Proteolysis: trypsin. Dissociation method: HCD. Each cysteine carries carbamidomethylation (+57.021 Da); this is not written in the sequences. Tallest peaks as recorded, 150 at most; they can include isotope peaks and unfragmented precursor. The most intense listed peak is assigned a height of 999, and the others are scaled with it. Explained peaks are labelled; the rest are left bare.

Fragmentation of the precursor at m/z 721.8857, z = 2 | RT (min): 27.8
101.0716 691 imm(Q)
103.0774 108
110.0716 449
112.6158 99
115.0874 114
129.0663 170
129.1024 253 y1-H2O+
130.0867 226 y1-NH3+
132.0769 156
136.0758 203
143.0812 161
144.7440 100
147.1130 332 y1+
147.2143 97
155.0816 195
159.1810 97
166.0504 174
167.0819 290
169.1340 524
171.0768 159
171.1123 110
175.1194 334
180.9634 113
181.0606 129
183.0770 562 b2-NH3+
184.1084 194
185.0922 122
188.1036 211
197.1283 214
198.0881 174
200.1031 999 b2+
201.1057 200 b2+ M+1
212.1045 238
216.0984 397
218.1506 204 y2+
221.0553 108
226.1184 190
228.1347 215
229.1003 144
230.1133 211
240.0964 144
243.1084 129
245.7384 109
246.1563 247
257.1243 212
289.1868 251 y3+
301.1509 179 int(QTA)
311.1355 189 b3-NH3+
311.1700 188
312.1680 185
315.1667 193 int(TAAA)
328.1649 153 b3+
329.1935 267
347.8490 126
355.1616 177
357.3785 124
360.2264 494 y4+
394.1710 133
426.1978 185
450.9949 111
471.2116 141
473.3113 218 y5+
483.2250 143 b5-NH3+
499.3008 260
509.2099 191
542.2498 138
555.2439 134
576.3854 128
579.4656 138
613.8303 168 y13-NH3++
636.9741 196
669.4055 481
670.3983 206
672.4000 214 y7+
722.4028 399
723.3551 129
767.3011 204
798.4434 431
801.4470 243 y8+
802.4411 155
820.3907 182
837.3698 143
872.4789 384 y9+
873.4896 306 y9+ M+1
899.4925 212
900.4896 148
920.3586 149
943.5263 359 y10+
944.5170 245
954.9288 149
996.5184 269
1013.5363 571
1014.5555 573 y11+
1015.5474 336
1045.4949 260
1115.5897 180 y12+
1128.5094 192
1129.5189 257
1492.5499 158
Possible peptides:
1) AQQTAAAEQAIAAAK (prob. 0.99)
Modifications: none | Chemical formula: C60H103N19O22 | Mass error: +3.0 ppm | Cleavages seen: 12 of 14 | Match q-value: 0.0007 | Neutral mass: 1441.757 Da | Peptide ends: one end was not made by the enzyme | Residues the ladder does not order: A1-Q2, Q9-A10